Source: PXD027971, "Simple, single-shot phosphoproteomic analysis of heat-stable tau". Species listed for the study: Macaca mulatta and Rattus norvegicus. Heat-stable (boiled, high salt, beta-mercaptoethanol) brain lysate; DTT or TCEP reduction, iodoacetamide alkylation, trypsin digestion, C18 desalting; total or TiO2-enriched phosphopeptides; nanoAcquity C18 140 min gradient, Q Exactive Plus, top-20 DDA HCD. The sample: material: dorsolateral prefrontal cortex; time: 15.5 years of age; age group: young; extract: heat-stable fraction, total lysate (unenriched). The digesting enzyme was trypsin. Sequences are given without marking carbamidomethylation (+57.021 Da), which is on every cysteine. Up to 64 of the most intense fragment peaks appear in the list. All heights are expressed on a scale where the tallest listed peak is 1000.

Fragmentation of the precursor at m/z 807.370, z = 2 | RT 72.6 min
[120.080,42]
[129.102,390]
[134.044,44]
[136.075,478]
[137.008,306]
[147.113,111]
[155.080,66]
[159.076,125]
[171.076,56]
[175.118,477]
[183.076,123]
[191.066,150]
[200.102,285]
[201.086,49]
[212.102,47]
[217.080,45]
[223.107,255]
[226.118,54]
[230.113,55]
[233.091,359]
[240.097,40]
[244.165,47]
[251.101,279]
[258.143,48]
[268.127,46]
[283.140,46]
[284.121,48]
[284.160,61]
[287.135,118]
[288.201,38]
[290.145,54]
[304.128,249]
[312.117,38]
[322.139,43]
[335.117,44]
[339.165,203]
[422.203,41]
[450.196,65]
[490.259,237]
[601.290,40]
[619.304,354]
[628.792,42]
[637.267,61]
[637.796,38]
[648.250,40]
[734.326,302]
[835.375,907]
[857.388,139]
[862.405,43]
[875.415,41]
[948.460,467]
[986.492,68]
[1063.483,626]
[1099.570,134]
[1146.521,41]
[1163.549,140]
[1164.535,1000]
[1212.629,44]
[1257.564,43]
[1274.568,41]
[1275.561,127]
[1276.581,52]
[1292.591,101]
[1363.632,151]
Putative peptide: YSAQTN(+0.98)ITDESLDR - 99%
Chemical formula: C66H104N18O29; Intensity explained: 71%; Bond coverage: 11 of 13; Precursor neutral mass: 1612.725 Da
Ions assigned:
136.08	imm(Y)
159.08	internal SA
175.12	y1
200.10	internal AQ
212.10	internal QT-H2O
217.08	internal TN(+0.98)
223.11	a2
230.11	internal QT
233.09	b2-H2O
251.10	b2
287.14	internal SAQ
290.15	y2
304.13	b3-H2O
322.14	b3
422.20	a4
450.20	b4
490.26	y4
601.29	y5-H2O
619.30	y5
637.80	y11-H2O(2+)
734.33	y6
835.38	y7
948.46	y8
1063.48	y9
1146.52	y10-H2O
1164.54	y10
1275.56	y11-NH3
1292.59	y11
1363.63	y12